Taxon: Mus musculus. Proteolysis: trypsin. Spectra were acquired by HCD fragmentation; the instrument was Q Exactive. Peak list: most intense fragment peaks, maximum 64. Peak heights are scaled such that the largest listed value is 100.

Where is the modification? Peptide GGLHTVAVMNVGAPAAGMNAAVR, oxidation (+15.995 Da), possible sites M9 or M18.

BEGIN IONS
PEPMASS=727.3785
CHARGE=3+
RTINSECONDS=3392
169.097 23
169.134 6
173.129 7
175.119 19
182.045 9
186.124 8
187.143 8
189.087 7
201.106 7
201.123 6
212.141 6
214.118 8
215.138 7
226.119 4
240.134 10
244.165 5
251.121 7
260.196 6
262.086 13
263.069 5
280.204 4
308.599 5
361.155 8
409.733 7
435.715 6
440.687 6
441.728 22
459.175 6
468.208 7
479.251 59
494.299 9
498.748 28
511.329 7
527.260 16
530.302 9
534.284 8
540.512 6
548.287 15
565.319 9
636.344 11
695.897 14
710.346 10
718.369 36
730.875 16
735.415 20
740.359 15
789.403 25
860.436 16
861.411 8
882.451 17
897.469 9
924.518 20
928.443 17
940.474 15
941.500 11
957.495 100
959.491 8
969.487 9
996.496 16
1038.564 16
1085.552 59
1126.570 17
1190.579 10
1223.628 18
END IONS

M9, not M18, is consistent with y(10)++ at 479.251, y(10) at 957.495 and y(12) at 1085.552. The modification is placed on M9, which gives GGLHTVAVM[Oxidation]NVGAPAAGMNAAVR.

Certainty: 99%
Peak labels: y(1) (175.119) | y(5) (530.302) | y(7) (718.369) | y(8) (789.403) | y(9) (860.436) | y(10) (957.495) | y(10)++ (479.251) | y(12) (1085.552) | b(7) (636.344) | b(8) (735.415) | b(9) (882.451) | b(9)++ (441.728) | b(10) (996.496) | b(10)++ (498.748) | b(11)++ (548.287) | b(13) (1223.628) | y(10)-NH3 (940.474) | internal AP (169.097) | internal TV-CO (173.129) | internal NV-CO (186.124) | internal TV (201.123) | internal NV (214.118) | internal GAP (226.119) | internal APA (240.134) | internal M[Oxidation]N (262.086) | internal VM[Oxidation]N (361.155)